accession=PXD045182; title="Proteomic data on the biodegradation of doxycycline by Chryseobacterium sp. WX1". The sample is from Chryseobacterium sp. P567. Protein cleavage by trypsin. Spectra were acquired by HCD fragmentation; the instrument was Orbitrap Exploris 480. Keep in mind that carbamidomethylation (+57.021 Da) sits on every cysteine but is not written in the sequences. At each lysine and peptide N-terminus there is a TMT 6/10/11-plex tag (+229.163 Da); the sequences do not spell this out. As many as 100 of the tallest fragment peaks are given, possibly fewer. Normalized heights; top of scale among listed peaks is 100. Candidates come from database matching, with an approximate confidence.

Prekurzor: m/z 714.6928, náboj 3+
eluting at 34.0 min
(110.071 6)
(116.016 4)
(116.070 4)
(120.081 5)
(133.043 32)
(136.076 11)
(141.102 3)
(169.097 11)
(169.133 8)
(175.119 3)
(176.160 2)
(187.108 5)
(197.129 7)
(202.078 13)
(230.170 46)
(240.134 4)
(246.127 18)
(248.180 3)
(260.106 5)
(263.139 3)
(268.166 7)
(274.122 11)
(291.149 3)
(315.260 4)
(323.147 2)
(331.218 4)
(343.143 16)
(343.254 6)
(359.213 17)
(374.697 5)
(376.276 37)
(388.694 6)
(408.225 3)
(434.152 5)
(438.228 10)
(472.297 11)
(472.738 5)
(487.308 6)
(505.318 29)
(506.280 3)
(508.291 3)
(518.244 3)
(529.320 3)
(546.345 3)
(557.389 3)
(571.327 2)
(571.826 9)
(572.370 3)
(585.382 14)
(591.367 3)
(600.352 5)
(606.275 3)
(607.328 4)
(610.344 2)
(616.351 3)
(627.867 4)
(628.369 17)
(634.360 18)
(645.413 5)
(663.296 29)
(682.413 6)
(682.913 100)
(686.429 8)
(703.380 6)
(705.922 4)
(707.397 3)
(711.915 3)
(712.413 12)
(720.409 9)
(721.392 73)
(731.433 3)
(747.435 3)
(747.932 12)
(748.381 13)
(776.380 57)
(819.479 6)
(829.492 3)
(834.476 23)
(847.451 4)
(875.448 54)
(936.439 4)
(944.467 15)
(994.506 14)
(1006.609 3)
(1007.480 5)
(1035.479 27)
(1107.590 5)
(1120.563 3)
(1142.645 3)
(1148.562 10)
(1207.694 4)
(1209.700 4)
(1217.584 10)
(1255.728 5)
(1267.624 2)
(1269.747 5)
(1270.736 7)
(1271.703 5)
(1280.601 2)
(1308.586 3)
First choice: ECSGIVCLCISEEK
P(correct): 99%
PTMs: only the fixed ones; Calculated mass: 2141.0572 Da; Mass error: -0.3 ppm; Share of listed intensity explained: 50%; Bonds covered: 12 of 13; From protein: 3,4-dihydroxy-2-butanone 4-phosphate synthase (ribB, A0A1Z3W4Q5); Protein positions: 61-74; Observed mass: 2141.057 Da; Stretches of unproven order: C2-S3
Explained peaks:
721.392: y4
776.380: b5
875.448: b6
230.170: whole tag
376.276: y1
133.043: immonium C(cam)
505.318: y2
663.296: b4
1035.479: b7
834.476: y5
634.360: y3
359.213: b1
994.506: y6
748.381: a5
1148.562: b8
487.308: y2-H2O
703.380: y4-H2O
434.152: int. CLC
1107.590: y7
1007.480: a7
331.218: a1
847.451: a6
1308.586: b9
616.351: y3-H2O
606.275: b3
1120.563: a8
1280.601: a9
1267.624: y8